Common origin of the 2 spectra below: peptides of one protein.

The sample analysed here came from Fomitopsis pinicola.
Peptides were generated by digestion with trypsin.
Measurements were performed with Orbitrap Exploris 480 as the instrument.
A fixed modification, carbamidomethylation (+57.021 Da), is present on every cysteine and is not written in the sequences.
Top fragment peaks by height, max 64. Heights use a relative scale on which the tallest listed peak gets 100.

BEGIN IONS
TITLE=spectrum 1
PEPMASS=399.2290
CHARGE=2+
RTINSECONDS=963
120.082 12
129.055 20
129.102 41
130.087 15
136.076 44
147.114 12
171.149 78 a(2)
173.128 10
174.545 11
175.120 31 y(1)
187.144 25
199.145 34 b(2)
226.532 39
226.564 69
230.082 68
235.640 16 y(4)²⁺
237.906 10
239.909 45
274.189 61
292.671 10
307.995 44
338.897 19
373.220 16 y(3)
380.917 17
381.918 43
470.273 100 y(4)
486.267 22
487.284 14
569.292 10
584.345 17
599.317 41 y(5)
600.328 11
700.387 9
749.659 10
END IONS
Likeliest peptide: VVEPPTR, 0.95

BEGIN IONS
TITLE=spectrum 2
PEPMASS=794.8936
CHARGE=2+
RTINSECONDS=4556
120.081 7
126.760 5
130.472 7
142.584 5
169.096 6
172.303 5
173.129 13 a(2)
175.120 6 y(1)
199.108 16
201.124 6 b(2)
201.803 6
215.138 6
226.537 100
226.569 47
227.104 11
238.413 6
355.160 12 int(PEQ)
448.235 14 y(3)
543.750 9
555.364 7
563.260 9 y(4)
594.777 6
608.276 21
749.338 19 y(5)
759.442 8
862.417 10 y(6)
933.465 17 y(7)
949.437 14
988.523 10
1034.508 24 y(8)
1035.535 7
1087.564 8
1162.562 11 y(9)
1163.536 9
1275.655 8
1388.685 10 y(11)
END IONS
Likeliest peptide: SLPEQTALWDLCR, 0.99

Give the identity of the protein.
tRNA ligase (FOMPIDRAFT_1111366, S8ESC6, Fomitopsis schrenkii).

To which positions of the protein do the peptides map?
VVEPPTR (314-320), SLPEQTALWDLCR (714-726).

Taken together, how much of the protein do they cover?
20 out of 845 residues (2%).